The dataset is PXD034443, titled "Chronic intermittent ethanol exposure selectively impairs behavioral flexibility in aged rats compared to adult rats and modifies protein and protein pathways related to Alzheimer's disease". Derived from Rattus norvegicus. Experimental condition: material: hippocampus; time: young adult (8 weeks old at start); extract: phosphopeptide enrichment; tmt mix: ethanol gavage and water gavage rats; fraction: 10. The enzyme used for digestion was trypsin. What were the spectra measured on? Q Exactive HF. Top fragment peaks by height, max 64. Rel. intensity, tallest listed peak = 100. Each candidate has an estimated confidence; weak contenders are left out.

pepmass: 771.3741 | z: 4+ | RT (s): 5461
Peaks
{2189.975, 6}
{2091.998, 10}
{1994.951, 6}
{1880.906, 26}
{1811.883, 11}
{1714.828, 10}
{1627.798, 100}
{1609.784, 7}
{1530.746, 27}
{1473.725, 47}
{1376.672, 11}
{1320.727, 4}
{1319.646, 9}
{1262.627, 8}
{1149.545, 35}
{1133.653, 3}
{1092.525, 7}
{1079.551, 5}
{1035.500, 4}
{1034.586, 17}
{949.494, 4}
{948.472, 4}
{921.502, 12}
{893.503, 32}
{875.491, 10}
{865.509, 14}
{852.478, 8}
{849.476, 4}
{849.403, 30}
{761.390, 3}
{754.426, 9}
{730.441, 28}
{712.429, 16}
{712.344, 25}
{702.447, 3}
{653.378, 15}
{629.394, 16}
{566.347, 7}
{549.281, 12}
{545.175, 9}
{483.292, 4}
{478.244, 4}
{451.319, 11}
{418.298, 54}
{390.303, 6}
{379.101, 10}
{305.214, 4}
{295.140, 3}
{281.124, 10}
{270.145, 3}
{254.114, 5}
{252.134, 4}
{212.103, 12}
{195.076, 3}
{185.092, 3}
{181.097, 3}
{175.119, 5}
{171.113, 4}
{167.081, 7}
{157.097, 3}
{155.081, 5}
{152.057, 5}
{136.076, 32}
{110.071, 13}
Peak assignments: 175.12 -> y1, 478.24 -> y4, 549.28 -> y5, 712.34 -> y6, 849.40 -> y7, 948.47 -> y8, 1035.50 -> y9, 1092.53 -> y10, 1149.55 -> y11, 1262.63 -> y12, 1319.65 -> y13, 1376.67 -> y14, 1473.73 -> y15, 1530.75 -> y16, 1627.80 -> y17, 1714.83 -> y18, 1811.88 -> y19, 2189.98 -> y22, 418.30 -> b1, 629.39 -> b3, 730.44 -> b4, 893.50 -> b5, 1880.91 -> y20-H3PO4, 1994.95 -> y21-H3PO4, 2092.00 -> y22-H3PO4, 712.43 -> b4-H2O, 875.49 -> b5-H2O, 390.30 -> a1, 702.45 -> a4, 865.51 -> a5, 155.08 -> int PG, 157.10 -> int PS-CO, 167.08 -> int PS-H2O, 171.11 -> int GL, 185.09 -> int PS, 212.10 -> int PN, 252.13 -> int PGP, 379.10 -> int PNS(+79.97), 110.07 -> imm. H, 136.08 -> imm. Y, 305.21 -> cleaved tag
ID: (+304.21)-LPNTYPNS(+79.97)PSPGPGGLGGSVHYATMAR [very likely, 95%]
Molecular formula: C126[13C]7H206N35[15N]2O43PS | Monoisotopic mass: 3081.4704 Da | Precursor mass error: -1.0 ppm | Matched intensity: 81% | Backbone bonds with an ion: 21 of 26 | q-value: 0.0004